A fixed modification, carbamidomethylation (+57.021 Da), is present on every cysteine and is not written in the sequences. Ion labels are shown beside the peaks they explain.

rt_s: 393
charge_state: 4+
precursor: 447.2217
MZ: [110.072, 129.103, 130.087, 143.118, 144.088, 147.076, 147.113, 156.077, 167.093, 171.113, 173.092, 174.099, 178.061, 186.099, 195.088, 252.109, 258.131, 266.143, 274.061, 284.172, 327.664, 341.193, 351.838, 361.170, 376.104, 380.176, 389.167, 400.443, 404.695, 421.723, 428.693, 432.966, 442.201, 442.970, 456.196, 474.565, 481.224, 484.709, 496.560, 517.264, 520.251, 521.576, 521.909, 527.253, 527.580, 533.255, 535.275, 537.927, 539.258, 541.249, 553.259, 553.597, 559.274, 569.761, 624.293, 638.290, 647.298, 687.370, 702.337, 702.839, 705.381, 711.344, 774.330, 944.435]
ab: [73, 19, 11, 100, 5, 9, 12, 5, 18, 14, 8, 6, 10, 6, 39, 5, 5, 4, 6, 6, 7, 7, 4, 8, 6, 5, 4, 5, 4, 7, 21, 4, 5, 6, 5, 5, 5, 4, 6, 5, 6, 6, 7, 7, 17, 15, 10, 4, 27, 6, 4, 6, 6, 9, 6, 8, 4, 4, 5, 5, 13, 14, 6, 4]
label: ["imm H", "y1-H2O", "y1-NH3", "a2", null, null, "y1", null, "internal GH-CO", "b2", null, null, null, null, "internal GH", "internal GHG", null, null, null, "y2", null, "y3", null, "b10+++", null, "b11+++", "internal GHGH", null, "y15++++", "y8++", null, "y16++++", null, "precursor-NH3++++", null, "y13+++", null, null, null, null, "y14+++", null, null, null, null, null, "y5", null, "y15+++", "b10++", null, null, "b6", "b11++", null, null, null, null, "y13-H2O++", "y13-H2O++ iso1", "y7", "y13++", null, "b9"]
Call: GLGHGHEQQHGLGHGHK (99%)
Elemental formula: C75H112N30O22; Mass error: +0.5 ppm; Cleavages seen: 12 of 16; Protein: Kininogen-1 (KNG1, P01042); Protein positions: 460-476; Protein's organism: Homo sapiens; Neutral mass: 1784.858 Da; Order not shown by the fragments: G5-H6, E7-Q9, G13-H14

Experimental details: Organism(s): Homo sapiens. Experimental condition: material: blood plasma. The experiment used HCD for fragmentation.